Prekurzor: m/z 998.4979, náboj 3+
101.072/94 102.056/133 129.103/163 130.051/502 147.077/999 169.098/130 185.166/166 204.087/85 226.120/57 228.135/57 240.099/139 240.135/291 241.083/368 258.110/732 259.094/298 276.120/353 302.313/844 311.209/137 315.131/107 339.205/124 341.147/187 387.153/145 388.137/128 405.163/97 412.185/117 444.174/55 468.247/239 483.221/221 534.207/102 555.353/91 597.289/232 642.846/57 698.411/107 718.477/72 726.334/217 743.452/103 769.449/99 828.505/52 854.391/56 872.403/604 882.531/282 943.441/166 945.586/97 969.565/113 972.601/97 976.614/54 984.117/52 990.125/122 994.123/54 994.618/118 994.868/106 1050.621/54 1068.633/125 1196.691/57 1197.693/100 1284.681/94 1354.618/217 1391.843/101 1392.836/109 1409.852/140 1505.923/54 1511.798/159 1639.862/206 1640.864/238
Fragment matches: {"147.077": "y1 +Q", "276.120": "y2 +E", "405.163": "y3 +E", "534.207": "y4 +E", "872.403": "y8", "943.441": "y9 +A", "1354.618": "y13", "698.411": "b6", "769.449": "b7 +A", "882.531": "b8 +L", "969.565": "b9 +S", "1068.633": "b10 +V", "1196.691": "b11 +Q", "1511.798": "b14 +EGE", "1639.862": "b15 +Q", "130.051": "y1-17", "258.110": "y2-18", "259.094": "y2-17", "387.153": "y3-18", "388.137": "y3-17", "854.391": "y8-18", "1050.621": "b10-18", "169.098": "internal AP", "226.120": "internal QP", "228.135": "internal VQ", "240.135": "internal AAP", "315.131": "internal QEG", "339.205": "internal PAAV", "341.147": "internal PQD", "412.185": "internal GEQP", "444.174": "internal QEGE", "468.247": "internal PAAVE", "483.221": "internal EQPQ", "597.289": "internal PAAVEE", "101.072": "immonium Q", "102.056": "immonium E", "1640.864": "b15 13C"}
Proposed sequence: VVEKLEALSVQEGEQPQDAAPAAVEEEQ
Assignment confidence: 0.99
Molecular formula: C127H205N33O50
Calculated monoisotopic mass: 2992.4513 Da
Error: +6.9 ppm
Matched intensity: 68%
Bond coverage: 14 of 27
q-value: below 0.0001
Protein's organism: Bos taurus
Order taken from the database: V1-E6, E12-E14, P16-A19, P21-V24

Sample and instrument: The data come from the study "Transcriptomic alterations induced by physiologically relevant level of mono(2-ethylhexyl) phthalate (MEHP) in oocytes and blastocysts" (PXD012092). Taxonomy: Bos taurus. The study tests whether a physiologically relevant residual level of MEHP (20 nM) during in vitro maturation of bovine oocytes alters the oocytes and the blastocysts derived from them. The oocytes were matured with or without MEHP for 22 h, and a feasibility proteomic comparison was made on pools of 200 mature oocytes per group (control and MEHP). Conditions of this sample: material: in vitro matured oocytes (pool of 200). The digest was prepared with trypsin. Spectra from Q Exactive.